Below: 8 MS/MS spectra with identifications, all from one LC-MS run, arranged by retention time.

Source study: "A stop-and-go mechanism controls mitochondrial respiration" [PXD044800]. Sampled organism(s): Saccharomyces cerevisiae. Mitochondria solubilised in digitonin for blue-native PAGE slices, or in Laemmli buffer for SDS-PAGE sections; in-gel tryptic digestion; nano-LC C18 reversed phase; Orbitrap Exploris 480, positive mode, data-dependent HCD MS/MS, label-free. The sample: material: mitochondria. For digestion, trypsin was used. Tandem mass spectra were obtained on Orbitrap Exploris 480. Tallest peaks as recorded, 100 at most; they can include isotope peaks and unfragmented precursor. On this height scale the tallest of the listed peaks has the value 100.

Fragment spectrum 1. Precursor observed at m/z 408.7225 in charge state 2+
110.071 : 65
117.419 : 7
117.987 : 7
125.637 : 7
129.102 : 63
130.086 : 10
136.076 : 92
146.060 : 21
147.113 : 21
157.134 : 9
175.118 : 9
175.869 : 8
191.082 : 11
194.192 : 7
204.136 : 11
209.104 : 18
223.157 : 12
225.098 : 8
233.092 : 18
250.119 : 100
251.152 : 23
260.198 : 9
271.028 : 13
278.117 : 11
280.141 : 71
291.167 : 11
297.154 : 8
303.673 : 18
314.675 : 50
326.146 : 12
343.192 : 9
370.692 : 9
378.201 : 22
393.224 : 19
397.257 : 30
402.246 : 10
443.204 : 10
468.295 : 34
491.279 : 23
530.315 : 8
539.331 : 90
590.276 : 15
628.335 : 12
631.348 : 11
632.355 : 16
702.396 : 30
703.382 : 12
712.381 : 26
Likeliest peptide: NYAAHIK
Confidence: 99%
Other contenders: nothing close
Mods: none | Protein: Oxaloacetate tautomerase FMP41, mitochondrial (FMP41, P53889) | Position in protein: 18-24
Peak labels: 110.07 is imm. H, 129.10 is y1-H2O, 130.09 is y1-NH3, 136.08 is imm. Y, 147.11 is y1, 209.10 is int AH, 223.16 is int HI-CO, 250.12 is a2, 251.15 is int HI, 260.20 is y2, 278.12 is b2, 280.14 is int AAH, 343.19 is y6-NH3++, 393.22 is int AAHI, 397.26 is y3, 443.20 is int YAAH, 468.30 is y4, 539.33 is y5, 702.40 is y6

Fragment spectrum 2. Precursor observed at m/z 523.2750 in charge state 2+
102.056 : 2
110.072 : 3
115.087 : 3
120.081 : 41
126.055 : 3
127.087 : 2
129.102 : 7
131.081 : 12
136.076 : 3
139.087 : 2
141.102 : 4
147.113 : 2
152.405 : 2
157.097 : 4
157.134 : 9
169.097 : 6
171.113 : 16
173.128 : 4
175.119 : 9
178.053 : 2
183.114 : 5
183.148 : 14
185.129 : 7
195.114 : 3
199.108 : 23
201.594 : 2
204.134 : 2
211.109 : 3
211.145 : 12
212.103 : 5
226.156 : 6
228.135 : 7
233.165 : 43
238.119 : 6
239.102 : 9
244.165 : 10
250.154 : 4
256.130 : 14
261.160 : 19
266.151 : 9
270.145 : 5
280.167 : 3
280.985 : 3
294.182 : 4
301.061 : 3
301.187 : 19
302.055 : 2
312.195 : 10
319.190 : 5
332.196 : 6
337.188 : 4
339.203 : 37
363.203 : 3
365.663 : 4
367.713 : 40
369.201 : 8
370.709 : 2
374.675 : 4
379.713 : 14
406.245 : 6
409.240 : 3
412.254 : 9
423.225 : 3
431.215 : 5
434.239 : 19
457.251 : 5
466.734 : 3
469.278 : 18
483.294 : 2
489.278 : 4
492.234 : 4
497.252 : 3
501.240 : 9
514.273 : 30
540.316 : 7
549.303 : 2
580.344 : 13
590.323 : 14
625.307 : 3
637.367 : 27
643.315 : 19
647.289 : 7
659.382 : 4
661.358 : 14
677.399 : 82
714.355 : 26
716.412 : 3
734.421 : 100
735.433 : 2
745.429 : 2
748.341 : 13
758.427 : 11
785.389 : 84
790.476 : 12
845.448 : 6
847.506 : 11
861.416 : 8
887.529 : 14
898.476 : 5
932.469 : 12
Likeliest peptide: FLAAEGPNAR
Confidence: 99%
Other contenders: nothing close
Mods: none | Protein: Peroxisomal biogenesis factor 2 (PEX2, P32800) | Position in protein: 130-139
Peak labels: 102.06 is imm. E, 120.08 is imm. F, 175.12 is y1, 233.17 is a2, 261.16 is b2, 332.20 is b3, 457.25 is y4, 497.25 is y5-NH3, 514.27 is y5, 625.31 is y6-H2O, 643.32 is y6, 714.36 is y7, 785.39 is y8, 898.48 is y9

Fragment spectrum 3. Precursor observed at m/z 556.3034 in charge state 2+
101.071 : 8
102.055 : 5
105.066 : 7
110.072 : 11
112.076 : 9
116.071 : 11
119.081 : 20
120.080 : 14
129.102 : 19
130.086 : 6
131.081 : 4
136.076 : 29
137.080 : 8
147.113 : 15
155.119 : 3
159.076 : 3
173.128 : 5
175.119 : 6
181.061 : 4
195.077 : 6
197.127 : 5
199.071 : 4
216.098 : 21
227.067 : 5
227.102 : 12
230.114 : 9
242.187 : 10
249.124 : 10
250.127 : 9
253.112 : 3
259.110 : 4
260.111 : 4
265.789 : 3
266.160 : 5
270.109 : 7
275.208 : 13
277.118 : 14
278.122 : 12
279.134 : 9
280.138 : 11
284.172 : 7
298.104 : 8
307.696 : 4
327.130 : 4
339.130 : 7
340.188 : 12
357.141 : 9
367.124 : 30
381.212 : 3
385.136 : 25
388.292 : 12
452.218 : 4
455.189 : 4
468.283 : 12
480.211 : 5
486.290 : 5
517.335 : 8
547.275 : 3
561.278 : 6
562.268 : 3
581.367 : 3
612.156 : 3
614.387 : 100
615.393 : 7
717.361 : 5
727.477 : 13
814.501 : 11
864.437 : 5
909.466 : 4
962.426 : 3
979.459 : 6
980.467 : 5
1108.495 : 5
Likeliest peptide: [-17.0265]-QDASLPELKK
Confidence: 99%
Other contenders: nothing close
Mods: cyclisation to pyroglutamate on the N-terminus | Protein: Mitochondrial COX1 translation regulator PET309 (PET309, P32522) | Position in protein: 121-130
Peak labels: 101.07 is imm. Q, 102.06 is imm. E, 129.10 is y1-H2O, 130.09 is y1-NH3, 131.08 is int AS-CO, 147.11 is y1, 159.08 is int AS, 199.07 is a2, 227.07 is b2, 227.10 is int PE, 242.19 is int LK, 270.11 is a3, 275.21 is y2, 298.10 is b3, 307.70 is y5++, 340.19 is int LPE, 357.14 is a4, 367.12 is b4-H2O, 385.14 is b4, 388.29 is y3, 468.28 is int PELK, 480.21 is b5-H2O, 517.34 is y4, 614.39 is y5, 615.39 is y5 iso1, 727.48 is y6, 814.50 is y7

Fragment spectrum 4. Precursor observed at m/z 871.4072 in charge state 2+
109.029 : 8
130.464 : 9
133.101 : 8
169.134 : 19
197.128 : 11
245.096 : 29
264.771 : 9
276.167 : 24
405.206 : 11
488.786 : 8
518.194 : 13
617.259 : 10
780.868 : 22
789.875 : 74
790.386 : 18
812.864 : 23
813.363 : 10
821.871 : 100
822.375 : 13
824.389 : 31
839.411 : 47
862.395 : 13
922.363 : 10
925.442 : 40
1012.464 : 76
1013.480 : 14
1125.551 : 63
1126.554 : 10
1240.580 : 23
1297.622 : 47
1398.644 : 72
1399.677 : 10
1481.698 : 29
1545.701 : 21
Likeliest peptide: VPM[+15.9949]TGDLSTGNTFETR
Confidence: 99%
Other contenders: nothing close
Mods: oxidation on M3 | Protein: Cytochrome b translational activator protein CBS1, mitochondrial (CBS1, P14066) | Position in protein: 77-92
Peak labels: 169.13 is a2, 197.13 is b2, 245.10 is int PM[+15.9949], 276.17 is y2, 405.21 is y3, 518.19 is int PM[+15.9949]TGD, 617.26 is b6, 789.88 is y15-CH4SO++, 812.86 is y15-H2O++, 813.36 is y15-H2O++ iso1, 821.87 is y15++, 822.38 is y15++ iso1, 824.39 is y7, 839.41 is parent-CH4SO++, 862.40 is parent-H2O++, 925.44 is y8, 1012.46 is y9, 1125.55 is y10, 1126.55 is y10 iso1, 1240.58 is y11, 1297.62 is y12, 1398.64 is y13, 1545.70 is y14

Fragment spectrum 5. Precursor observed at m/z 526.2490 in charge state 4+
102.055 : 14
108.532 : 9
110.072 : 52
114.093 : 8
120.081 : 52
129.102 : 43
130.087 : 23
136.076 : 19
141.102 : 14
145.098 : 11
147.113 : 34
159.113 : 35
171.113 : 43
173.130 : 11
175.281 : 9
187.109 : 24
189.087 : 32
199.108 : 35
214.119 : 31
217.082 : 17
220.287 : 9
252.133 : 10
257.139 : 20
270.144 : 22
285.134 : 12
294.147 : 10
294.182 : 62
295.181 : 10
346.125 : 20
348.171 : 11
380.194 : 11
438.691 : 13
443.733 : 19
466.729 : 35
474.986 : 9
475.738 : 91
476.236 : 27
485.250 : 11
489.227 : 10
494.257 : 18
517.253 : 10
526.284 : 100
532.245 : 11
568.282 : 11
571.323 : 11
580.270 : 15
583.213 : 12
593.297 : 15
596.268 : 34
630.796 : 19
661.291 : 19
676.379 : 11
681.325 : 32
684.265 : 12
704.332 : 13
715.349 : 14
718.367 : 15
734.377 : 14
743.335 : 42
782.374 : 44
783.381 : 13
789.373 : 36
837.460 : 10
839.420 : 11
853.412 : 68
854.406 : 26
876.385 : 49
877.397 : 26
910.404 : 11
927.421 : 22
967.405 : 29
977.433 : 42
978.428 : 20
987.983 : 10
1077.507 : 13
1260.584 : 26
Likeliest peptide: VSEELHFPSVTSGAHDDFK
Confidence: 90%
Other contenders: nothing close
Mods: none | Protein: Mitochondrial inner membrane m-AAA protease component YTA10 (AFG3, P39925) | Position in protein: 618-636
Peak labels: 102.06 is imm. E, 110.07 is imm. H, 120.08 is imm. F, 129.10 is y1-H2O, 130.09 is y1-NH3, 147.11 is y1, 159.11 is a2, 187.11 is b2, 294.18 is y2, 346.13 is int SEE, 348.17 is b6++, 380.19 is int ELH, 438.69 is y8++, 630.80 is y12++, 661.29 is y5, 704.33 is y13++, 876.39 is y8, 977.43 is y9, 978.43 is y9 iso1, 1260.58 is y12

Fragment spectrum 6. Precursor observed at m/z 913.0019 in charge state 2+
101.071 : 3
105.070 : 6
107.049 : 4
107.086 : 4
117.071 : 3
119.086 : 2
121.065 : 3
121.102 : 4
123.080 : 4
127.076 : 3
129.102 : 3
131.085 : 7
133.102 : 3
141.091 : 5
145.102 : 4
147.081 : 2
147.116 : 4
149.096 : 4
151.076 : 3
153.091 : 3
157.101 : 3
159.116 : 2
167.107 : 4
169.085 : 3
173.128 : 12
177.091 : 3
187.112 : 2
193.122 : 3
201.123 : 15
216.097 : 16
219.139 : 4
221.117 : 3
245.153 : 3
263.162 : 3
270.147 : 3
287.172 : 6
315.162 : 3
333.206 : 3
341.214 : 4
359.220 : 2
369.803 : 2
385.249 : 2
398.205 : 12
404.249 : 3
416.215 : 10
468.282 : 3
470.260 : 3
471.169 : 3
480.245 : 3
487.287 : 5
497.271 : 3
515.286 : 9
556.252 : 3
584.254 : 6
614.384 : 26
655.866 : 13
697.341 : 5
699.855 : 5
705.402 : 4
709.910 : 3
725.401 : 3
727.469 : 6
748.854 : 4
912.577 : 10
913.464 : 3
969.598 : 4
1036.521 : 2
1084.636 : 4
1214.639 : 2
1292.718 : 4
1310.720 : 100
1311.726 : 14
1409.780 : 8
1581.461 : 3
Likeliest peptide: SLSQVPEDEILPELKK
Confidence: 90%
Other contenders: nothing close
Mods: none | Protein: Small ribosomal subunit protein uS2m (MRP4, P32902) | Position in protein: 60-75
Peak labels: 101.07 is imm. Q, 129.10 is y1-H2O, 173.13 is a2, 201.12 is b2, 216.10 is int SQ, 270.15 is b3-H2O, 398.21 is b4-H2O, 416.22 is b4, 468.28 is int PELK, 471.17 is int PEDE, 487.29 is a5, 497.27 is b5-H2O, 515.29 is b5, 584.25 is int PEDEI, 614.38 is y5, 655.87 is y11++, 697.34 is int PEDEIL, 705.40 is y12++, 727.47 is y6, 969.60 is y8, 1084.64 is y9, 1292.72 is y11-H2O, 1310.72 is y11, 1311.73 is y11 iso1, 1409.78 is y12

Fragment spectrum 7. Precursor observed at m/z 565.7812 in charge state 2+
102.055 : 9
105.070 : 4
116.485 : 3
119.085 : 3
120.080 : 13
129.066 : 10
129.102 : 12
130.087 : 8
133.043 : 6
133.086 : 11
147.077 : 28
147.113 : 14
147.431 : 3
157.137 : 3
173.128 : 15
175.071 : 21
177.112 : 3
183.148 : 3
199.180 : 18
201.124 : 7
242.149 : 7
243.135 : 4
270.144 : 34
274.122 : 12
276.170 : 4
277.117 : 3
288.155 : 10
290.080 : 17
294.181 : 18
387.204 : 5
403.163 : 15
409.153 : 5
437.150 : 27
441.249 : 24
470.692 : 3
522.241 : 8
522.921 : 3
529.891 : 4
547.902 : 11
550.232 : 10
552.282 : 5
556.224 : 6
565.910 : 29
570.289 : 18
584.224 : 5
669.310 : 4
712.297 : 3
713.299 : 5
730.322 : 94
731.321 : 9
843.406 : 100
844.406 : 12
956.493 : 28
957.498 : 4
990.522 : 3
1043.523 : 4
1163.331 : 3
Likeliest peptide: SSIIC[+57.0215]EFFK
Confidence: 99%
Other contenders: nothing close
Mods: carbamidomethylation on C5 | Protein: Glycerol-3-phosphate dehydrogenase, mitochondrial (GUT2, P32191) | Position in protein: 531-539
Peak labels: 102.06 is imm. E, 120.08 is imm. F, 129.10 is y1-H2O, 130.09 is y1-NH3, 133.04 is imm. C(cam), 147.08 is a2, 147.11 is y1, 173.13 is int SI-CO, 175.07 is b2, 201.12 is int SI, 270.14 is b3-H2O, 274.12 is int IC[+57.0215], 276.17 is y2-H2O, 277.12 is int EF, 288.16 is b3, 290.08 is int C[+57.0215]E, 294.18 is y2, 387.20 is int IIC[+57.0215], 403.16 is int IC[+57.0215]E, 437.15 is int C[+57.0215]EF, 441.25 is y3, 550.23 is int IC[+57.0215]EF, 552.28 is y4-H2O, 570.29 is y4, 713.30 is y5-NH3, 730.32 is y5, 731.32 is y5 iso1, 843.41 is y6, 844.41 is y6 iso1, 956.49 is y7, 957.50 is y7 iso1, 1043.52 is y8

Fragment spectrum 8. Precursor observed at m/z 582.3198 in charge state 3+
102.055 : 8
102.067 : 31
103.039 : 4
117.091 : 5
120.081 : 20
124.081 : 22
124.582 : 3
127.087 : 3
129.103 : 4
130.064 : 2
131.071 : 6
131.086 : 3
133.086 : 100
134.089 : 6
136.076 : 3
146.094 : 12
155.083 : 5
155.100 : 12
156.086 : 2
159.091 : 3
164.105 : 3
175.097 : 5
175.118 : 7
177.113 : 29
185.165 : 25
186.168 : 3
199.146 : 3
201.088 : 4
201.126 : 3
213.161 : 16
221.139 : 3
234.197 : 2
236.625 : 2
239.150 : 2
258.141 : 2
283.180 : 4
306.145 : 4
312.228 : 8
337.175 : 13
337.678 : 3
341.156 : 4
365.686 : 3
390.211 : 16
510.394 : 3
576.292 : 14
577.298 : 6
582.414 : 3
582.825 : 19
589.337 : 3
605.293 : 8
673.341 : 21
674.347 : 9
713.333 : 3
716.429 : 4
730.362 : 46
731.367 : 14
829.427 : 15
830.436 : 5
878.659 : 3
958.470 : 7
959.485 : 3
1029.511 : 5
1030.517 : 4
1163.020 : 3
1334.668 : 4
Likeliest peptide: VIVVTGFAEVGPWGSAR
Confidence: 99%
Other contenders: nothing close
Mods: none | Protein: Fatty acid synthase subunit alpha (FAS2, P19097) | Position in protein: 1018-1034
Peak labels: 102.06 is imm. E, 120.08 is imm. F, 159.09 is imm. W, 175.12 is y1, 185.17 is a2, 186.17 is a2 iso1, 199.15 is int VV, 201.09 is int AE, 213.16 is b2, 306.15 is int TGF, 312.23 is b3, 337.18 is y6++, 337.68 is y6++ iso1, 365.69 is y7++, 390.21 is y4, 576.29 is y5, 577.30 is y5 iso1, 673.34 is y6, 674.35 is y6 iso1, 713.33 is y7-NH3, 716.43 is b7, 730.36 is y7, 731.37 is y7 iso1, 829.43 is y8, 830.44 is y8 iso1, 958.47 is y9, 1029.51 is y10, 1030.52 is y10 iso1, 1334.67 is y13